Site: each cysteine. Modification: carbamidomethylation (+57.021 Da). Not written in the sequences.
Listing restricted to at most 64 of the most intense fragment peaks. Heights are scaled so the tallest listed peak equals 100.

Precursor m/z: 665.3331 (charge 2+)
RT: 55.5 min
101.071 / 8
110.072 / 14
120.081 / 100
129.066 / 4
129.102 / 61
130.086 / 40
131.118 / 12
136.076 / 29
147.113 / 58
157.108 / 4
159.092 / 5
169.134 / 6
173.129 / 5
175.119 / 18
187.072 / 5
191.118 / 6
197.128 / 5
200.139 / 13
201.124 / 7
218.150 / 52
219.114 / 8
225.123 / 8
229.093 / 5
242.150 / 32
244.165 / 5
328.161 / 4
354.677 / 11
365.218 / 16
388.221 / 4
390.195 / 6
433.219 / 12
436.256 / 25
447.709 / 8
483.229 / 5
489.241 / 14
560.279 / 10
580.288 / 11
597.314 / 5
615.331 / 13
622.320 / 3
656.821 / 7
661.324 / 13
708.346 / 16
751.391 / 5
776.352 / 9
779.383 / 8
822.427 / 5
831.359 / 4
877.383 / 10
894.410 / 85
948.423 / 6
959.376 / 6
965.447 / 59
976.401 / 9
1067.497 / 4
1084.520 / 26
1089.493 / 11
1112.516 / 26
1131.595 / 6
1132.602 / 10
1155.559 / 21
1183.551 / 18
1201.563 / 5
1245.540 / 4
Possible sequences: {"RFEFQADAFAK": "confident"}
Modified residues: none
Formula: C62H88N16O17
Monoisotopic mass: 1328.6513 Da
Cleavages seen: 8 of 10
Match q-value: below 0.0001
Source protein: CAAX prenyl protease 1 homolog (ZMPSTE24, O75844)
Measured neutral mass: 1328.652 Da
Residues the ladder does not order: R1-E3
Interpreted peaks:
101.071 / 8 [imm Q]
110.072 / 14 [?]
120.081 / 100 [imm F]
129.066 / 4 [?]
129.102 / 61 [y_1-H2O]
130.086 / 40 [y_1-NH3]
131.118 / 12 [?]
136.076 / 29 [?]
147.113 / 58 [y_1]
157.108 / 4 [?]
159.092 / 5 [?]
169.134 / 6 [?]
173.129 / 5 [?]
175.119 / 18 [?]
187.072 / 5 [int AD]
191.118 / 6 [int AF-CO]
197.128 / 5 [?]
200.139 / 13 [y_2-H2O]
201.124 / 7 [y_2-NH3]
218.150 / 52 [y_2]
219.114 / 8 [int AF]
225.123 / 8 [?]
229.093 / 5 [?]
242.150 / 32 [?]
244.165 / 5 [?]
328.161 / 4 [?]
354.677 / 11 [b_5²⁺]
365.218 / 16 [y_3]
388.221 / 4 [?]
390.195 / 6 [b_6²⁺]
433.219 / 12 [b_3]
436.256 / 25 [y_4]
447.709 / 8 [b_7²⁺]
483.229 / 5 [b_8²⁺]
489.241 / 14 [?]
560.279 / 10 [?]
580.288 / 11 [b_4]
597.314 / 5 [?]
615.331 / 13 [?]
622.320 / 3 [y_6]
656.821 / 7 [precursor-NH3²⁺]
661.324 / 13 [?]
708.346 / 16 [b_5]
751.391 / 5 [a_6]
776.352 / 9 [?]
779.383 / 8 [b_6]
822.427 / 5 [?]
831.359 / 4 [?]
877.383 / 10 [b_7-NH3]
894.410 / 85 [b_7]
948.423 / 6 [b_8-NH3]
959.376 / 6 [?]
965.447 / 59 [b_8]
976.401 / 9 [?]
1067.497 / 4 [?]
1084.520 / 26 [a_9]
1089.493 / 11 [?]
1112.516 / 26 [b_9]
1131.595 / 6 [?]
1132.602 / 10 [?]
1155.559 / 21 [a_10]
1183.551 / 18 [b_10]
1201.563 / 5 [?]
1245.540 / 4 [?]

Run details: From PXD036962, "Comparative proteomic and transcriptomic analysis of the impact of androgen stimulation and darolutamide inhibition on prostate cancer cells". The origin of the sample is Homo sapiens. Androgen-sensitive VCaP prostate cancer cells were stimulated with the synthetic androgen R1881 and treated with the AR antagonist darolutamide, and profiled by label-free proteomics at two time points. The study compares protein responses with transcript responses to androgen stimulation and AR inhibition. Sample details: strain: VCaP; material: prostate cancer cell line. Proteins were cut into peptides with trypsin. MS instrument: Q Exactive Plus | fragmentation: HCD.